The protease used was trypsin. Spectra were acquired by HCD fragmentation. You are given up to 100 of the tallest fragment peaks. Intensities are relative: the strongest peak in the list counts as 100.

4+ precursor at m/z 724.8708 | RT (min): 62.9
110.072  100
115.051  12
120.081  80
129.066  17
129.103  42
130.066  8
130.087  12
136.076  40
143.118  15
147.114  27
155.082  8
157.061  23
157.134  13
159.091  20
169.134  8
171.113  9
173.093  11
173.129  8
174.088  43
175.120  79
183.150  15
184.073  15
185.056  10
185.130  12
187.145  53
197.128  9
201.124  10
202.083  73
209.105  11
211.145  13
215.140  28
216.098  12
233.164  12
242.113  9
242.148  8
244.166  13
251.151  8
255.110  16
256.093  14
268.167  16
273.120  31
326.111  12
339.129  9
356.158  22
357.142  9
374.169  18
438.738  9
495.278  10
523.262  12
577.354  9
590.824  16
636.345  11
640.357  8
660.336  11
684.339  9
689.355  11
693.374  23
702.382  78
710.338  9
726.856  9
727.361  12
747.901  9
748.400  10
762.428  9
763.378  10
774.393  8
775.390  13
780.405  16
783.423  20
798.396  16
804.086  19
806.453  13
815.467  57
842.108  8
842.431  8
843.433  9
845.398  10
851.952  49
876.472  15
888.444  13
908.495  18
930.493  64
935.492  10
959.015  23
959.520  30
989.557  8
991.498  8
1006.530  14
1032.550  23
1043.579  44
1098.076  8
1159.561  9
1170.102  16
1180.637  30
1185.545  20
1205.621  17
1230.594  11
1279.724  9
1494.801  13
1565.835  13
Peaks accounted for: 175.12 y1, 702.38 y6, 815.47 y7, 930.49 y8, 1043.58 y9, 1180.64 y10, 590.82 y10++, 640.36 y11++, 1494.80 y13, 747.90 y13++, 1565.84 y14, 783.42 y14++, 851.95 y15++, 908.50 y16++, 959.02 y17++, 1032.55 y18++, 1098.08 y19++, 1170.10 y21++, 780.41 y21+++, 1205.62 y22++, 804.09 y22+++, 202.08 b2, 273.12 b3, 374.17 b4, 843.43 y15-NH3++, 184.07 b2-H2O, 185.06 b2-NH3, 255.11 b3-H2O, 256.09 b3-NH3, 356.16 b4-H2O, 357.14 b4-NH3, 684.34 b8-H2O, 174.09 a2, 129.07 int. AG, 155.08 int. AT-H2O, 157.13 int. LA-CO, 173.09 int. AT, 183.15 int. LP-CO, 185.13 int. LA, 187.15 int. TL-CO, 197.13 int. TL-H2O, 209.11 int. HA, 211.15 int. LP, 215.14 int. TL, 216.10 int. SQ, 251.15 int. LH, 110.07 immonium H, 120.08 immonium F, 748.40 y13++ iso1, 959.52 y17++ iso1
Top hit: NSATLAGSMFTLHASQVHIDLPTLTDR - high, 99%
Modified residues: none; Molecular formula: C125H202N36O41S; Explained intensity: 67%; Bonds covered: 19 of 26; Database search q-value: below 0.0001; Stretches of unproven order: N1-S2, G7-S8, S15-Q16, P22-D26